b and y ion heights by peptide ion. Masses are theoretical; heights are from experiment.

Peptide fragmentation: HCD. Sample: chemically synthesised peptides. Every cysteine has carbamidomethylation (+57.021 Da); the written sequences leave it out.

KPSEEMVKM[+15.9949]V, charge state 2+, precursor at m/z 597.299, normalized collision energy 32
118.086 1 y1
226.155 25 b2
265.122 60 y2
313.187 2 b3
393.217 33 y3
442.230 6 b4
465.242 2 b8++
492.285 7 y4
533.251 17 y9++
538.759 23 b9++
571.272 12 b5
623.326 4 y5
702.313 28 b6
752.368 6 y6
801.381 100 b7
881.411 4 y7
929.476 77 b8
968.443 13 y8
1065.495 23 y9

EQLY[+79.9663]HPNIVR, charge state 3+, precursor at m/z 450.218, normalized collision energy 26
175.119 6 y1
258.108 3 b2
274.187 6 y2
299.687 30 y5++
368.217 17 y6++
387.271 5 y3
489.731 77 y7++
501.314 7 y4
546.273 100 y8++
598.367 36 y5
610.303 1 y9++
735.426 5 y6

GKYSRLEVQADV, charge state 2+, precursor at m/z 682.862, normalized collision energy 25
118.086 7 y1
186.124 14 b2
233.113 9 y2
304.150 7 y3
432.209 16 y4
467.261 15 b8++
531.291 38 b9++
566.809 50 b10++
592.320 4 b5
624.323 100 b11++
705.404 4 b6
834.447 16 b7
933.515 24 b8
1016.537 5 y9
1061.574 14 b9
1132.611 7 b10
1179.600 9 y10
1247.638 4 b11

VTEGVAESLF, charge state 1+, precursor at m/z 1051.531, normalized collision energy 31
201.123 34 b2
279.170 15 y2
387.187 100 b4
486.256 33 b5
557.293 18 b6
686.336 15 b7

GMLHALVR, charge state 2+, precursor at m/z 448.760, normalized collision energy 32
175.119 19 y1
189.069 20 b2
274.187 5 y2
298.187 100 y5++
302.153 2 b3
354.729 22 y6++
387.271 18 y3
420.250 4 y7++
439.212 5 b4
458.309 76 y4
510.249 4 b5
595.367 56 y5
623.333 2 b6
708.452 18 y6

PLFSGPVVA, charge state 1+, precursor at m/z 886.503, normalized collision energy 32
189.123 6 y2
211.144 100 b2
288.192 3 y3
358.213 60 b3
385.245 74 y4
442.266 38 y5
445.245 45 b4
502.266 49 b5
529.298 23 y6
599.319 25 b6
676.366 24 y7
698.387 71 b7
789.451 4 y8

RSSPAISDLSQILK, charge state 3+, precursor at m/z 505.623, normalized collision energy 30
147.113 8 y1
214.616 3 b4++
250.135 1 b5++
260.197 6 y2
306.677 3 b6++
331.172 7 b3
350.193 4 b7++
351.231 1 y6++
373.281 4 y3
499.262 100 b5
501.340 4 y4
588.372 27 y5
612.346 27 b6
699.378 2 b7
701.456 19 y6
814.405 18 b8
816.483 16 y7
903.515 35 y8
1016.599 2 y9
1142.580 2 b11

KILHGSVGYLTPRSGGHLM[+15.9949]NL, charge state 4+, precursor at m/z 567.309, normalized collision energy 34
132.102 30 y1
242.186 11 b2
246.145 59 y2
246.668 85 b4++
275.179 47 b5++
318.695 100 b6++
334.171 35 y9+++
355.270 23 b3
368.229 35 b7++
393.180 67 y3
396.740 26 b8++
478.272 29 b9++
492.329 41 b4
506.264 27 y4
541.970 5 b16+++
549.280 42 y10++
585.338 5 b11++
587.657 45 b17+++
592.302 21 y17+++
599.803 47 y11++
625.351 17 b18+++
636.383 44 b6
637.988 24 y18+++
643.323 6 y5
656.346 44 y12++
674.363 11 b19+++
675.683 6 y19+++
712.377 9 b20+++
713.377 15 y20+++
737.877 20 y13++
766.388 74 y14++
783.941 9 b15++
792.473 21 b8
812.452 65 b16++
859.438 11 y16++
880.981 35 b17++
887.949 11 y17++
955.536 15 b9
1097.552 20 y10
1198.600 5 y11

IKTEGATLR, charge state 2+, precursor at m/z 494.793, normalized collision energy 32
175.119 9 y1
242.186 11 b2
343.234 2 b3
389.251 2 y3
438.251 22 y8++
460.288 2 y4
517.309 18 y5
646.352 22 y6
747.400 100 y7
875.495 6 y8

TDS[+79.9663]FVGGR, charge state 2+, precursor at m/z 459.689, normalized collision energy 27
175.119 6 y1
194.619 1 y4++
217.082 38 b2
232.140 7 y2
268.153 2 y5++
289.162 100 y3
384.080 7 b3
388.230 85 y4
409.166 2 y7++
535.299 38 y5
702.297 27 y6
817.324 6 y7

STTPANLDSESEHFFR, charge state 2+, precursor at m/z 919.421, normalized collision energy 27
175.119 5 y1
189.087 2 b2
322.187 5 y2
458.225 2 b5
469.256 8 y3
577.249 1 y9++
606.315 9 y4
685.352 3 b7
690.813 9 y11++
726.331 4 y12++
735.357 2 y5
774.857 100 y13++
800.378 2 b8
822.389 8 y6
825.381 19 y14++
951.432 4 y7
1038.464 16 y8
1153.491 28 y9
1266.575 14 y10
1369.587 2 b13
1380.618 11 y11
1451.655 5 y12
1548.708 16 y13
1649.755 1 y14

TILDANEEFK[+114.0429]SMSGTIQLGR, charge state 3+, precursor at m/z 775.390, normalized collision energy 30
175.119 15 y1
215.139 87 b2
232.140 23 y2
328.223 9 b3
345.224 16 y3
443.250 7 b4
473.283 37 y4
514.287 4 b5
586.367 21 y5
646.343 14 y11++
687.415 13 y6
719.877 13 y12++
744.436 49 y7
784.398 6 y13++
831.468 100 y8
848.920 8 y14++
905.941 8 y15++
941.460 17 y16++
962.509 38 y9
990.473 7 b17++
998.973 21 y17++
1033.484 7 b9
1047.015 15 b18++
1049.541 97 y10
1055.515 57 y18++
1291.679 18 y11
1438.747 10 y12
1567.790 9 y13